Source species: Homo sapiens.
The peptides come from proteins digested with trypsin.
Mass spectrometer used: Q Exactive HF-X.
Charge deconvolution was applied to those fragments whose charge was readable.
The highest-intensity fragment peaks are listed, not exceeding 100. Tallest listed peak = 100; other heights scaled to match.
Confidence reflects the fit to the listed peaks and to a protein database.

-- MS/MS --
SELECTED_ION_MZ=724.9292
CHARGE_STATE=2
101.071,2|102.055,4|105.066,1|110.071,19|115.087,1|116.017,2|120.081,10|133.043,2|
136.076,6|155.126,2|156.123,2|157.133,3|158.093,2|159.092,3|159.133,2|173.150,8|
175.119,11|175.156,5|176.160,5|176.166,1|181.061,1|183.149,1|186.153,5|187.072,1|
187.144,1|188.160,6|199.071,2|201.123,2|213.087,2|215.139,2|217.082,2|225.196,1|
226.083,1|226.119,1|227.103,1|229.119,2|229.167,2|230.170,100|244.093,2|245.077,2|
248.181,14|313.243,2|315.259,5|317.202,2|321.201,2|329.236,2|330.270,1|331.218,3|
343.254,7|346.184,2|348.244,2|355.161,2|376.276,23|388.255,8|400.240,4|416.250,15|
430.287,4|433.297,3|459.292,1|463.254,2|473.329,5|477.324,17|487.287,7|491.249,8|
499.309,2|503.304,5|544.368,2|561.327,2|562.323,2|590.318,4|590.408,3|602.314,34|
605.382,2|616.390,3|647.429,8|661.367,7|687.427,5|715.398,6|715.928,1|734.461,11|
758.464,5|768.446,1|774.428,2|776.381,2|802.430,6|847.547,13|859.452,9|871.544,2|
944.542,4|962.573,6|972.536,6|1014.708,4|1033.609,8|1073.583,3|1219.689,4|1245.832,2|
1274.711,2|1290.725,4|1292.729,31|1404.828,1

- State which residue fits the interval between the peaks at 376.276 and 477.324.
  The peaks are 101.048 apart, matching threonine (T) with residue mass 101.048.

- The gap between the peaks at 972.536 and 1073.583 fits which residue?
  A residue mass of 101.048, that of threonine (T), matches the observed gap of 101.047.

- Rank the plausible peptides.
  #1 (tmt)-WADLSGITK(tmt)	near certain, 99%

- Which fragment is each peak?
  - 159.092: imm. W
- 230.170: intact tag
- 376.276: y1
- 388.255: a1
- 416.250: b1
- 459.292: a2
- 477.324: y2
- 487.287: b2
- 590.408: y3
- 602.314: b3
- 647.429: y4
- 715.398: b4
- 715.928: precursor-H2O^2
- 734.461: y5
- 802.430: b5
- 847.547: y6
- 859.452: b6
- 944.542: a7
- 962.573: y7
- 972.536: b7
- 1033.609: y8
- 1073.583: b8